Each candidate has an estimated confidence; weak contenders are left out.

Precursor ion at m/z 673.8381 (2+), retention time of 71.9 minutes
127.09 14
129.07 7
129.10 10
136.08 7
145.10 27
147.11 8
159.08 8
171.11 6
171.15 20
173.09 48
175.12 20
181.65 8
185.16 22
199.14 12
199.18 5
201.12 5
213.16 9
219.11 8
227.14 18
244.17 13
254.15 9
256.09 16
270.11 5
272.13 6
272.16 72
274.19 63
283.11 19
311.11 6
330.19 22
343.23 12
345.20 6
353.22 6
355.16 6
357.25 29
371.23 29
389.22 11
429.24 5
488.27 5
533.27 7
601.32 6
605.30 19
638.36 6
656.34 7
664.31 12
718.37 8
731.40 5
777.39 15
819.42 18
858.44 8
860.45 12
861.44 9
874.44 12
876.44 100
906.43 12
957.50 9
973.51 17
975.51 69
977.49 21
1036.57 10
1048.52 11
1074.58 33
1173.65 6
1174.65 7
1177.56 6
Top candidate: DASVVC[+57.0215]IVEEPK selected as M+1
ID confidence: 75%
Competing matches: none in contention
Matched peaks:
ion	m/z
y1	147.11
y2	244.17
y5	601.32
y7	874.44
y8	973.51
y1-H2O	129.10
y2-NH3	227.14
b3-H2O	256.09
b4-H2O	355.16
a2	159.08
Apparently also in the isolation window: VAEAAELMSEAAR, 2+, precursor 674.33. Ions: b2 171.11, y1 175.12, y5 533.27, y6 664.31, y7 777.39, y10 1048.52, y11 1177.56

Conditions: Sample organism: Mycobacterium tuberculosis H37Rv. Cleaved with trypsin. For these measurements the instrument was Orbitrap Eclipse.